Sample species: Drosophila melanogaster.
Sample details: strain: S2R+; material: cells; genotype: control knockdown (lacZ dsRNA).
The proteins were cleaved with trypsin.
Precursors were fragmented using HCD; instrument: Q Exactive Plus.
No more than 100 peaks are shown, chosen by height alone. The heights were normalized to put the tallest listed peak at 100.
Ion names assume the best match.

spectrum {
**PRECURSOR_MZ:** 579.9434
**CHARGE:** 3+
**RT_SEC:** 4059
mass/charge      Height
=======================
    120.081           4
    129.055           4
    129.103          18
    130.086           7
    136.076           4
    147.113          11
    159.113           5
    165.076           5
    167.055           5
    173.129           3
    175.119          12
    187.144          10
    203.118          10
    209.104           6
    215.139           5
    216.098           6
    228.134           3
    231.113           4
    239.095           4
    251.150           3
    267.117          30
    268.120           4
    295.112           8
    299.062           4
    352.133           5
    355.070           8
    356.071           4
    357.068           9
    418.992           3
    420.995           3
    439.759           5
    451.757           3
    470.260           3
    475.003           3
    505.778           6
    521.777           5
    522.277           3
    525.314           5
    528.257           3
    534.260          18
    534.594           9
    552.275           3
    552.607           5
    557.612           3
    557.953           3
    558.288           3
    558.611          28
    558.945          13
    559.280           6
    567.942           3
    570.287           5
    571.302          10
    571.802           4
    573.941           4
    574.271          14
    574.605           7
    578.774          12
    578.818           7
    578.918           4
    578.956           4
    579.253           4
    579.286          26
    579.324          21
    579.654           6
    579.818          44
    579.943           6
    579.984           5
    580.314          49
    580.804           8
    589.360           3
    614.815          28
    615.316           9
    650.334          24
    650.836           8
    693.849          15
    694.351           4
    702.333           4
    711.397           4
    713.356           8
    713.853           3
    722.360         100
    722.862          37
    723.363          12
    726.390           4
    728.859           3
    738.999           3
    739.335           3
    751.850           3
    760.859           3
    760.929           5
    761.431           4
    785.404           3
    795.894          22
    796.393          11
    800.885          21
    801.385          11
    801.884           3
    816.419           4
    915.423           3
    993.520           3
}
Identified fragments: 175.119 (y1), 726.390 (y7), 470.260 (y9++), 505.778 (y10++), 571.302 (y11++), 614.815 (y12++), 650.334 (y13++), 693.849 (y14++), 722.360 (y15++), 795.894 (y16++), 295.112 (b2), 352.133 (b3), 993.520 (y10-NH3), 713.356 (y15-H2O++), 231.113 (b2-CH4SO), 267.117 (a2), 558.611 (parent-CH4SO+++), 573.941 (parent-H2O+++), 574.271 (parent-NH3+++), 579.943 (parent+++), 216.098 (GSA internal), 552.275 (PTPAGQ internal), 120.081 (imm. F), 268.120 (a2 isotope), 558.945 (parent-CH4SO+++ isotope), 559.280 (parent-CH4SO+++ 2nd isotope), 571.802 (y11++ isotope), 574.605 (parent-NH3+++ isotope), 615.316 (y12++ isotope), 650.836 (y13++ isotope), 694.351 (y14++ isotope), 713.853 (y15-H2O++ isotope), 722.862 (y15++ isotope), 723.363 (y15++ 2nd isotope), 796.393 (y16++ isotope)
Ranked matches:
1) M[Oxidation]FGSASMAGRPTPAGQR, 99%
Modifications: oxidation on M1; Molecular formula: C71H116N24O23S2; Mass error: -0.2 ppm; Share of listed intensity explained: 49%; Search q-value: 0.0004; Source protein: Secretory 24AB, isoform A (Sec24AB, A1Z813); Stretches of unproven order: G9-R10, P11-Q16